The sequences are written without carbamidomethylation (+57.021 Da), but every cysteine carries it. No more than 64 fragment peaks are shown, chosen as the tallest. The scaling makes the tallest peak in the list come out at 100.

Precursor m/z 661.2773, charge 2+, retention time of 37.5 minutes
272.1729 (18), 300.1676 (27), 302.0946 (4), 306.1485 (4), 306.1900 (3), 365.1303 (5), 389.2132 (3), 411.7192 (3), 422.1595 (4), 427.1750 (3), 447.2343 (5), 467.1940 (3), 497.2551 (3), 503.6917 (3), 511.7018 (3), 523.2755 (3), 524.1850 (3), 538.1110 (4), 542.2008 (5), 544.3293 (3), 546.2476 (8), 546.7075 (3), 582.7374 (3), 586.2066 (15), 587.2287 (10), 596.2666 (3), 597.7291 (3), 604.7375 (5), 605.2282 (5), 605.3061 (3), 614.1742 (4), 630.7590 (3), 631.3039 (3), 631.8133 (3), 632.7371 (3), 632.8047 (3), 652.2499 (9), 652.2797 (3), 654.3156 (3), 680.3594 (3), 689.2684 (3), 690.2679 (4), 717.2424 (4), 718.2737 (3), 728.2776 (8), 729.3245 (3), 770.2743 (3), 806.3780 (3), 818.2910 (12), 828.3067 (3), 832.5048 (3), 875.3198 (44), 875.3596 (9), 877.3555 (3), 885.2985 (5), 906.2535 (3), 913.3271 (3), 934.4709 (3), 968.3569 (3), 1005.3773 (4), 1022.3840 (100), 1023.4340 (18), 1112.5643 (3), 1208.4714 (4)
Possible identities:
1. LWFGTMHDGEE (confidence 0.99)
Modified residues: none; Elemental formula: C59H80N14O19S; Monoisotopic mass: 1320.5445 Da; Error: -3.4 ppm; Share of listed intensity explained: 55%; Backbone bonds with an ion: 6 of 10; Species: Caulobacter vibrioides
Peak identities:
- 272.17: a2
- 300.17: b2
- 302.09: int DGE
- 427.18: int GTMH
- 447.23: b3
- 511.70: y9^2
- 586.21: y5
- 604.74: y10^2
- 605.31: b5
- 652.28: precursor-H2O^2
- 717.24: y6
- 818.29: y7
- 875.32: y8
- 1022.38: y9
- 1208.47: y10

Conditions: Organism(s): Caulobacter vibrioides NA1000. Conditions of this sample: strain: NA1000; medium: PYE. Digestion protease: trypsin. Acquired on timsTOF Pro.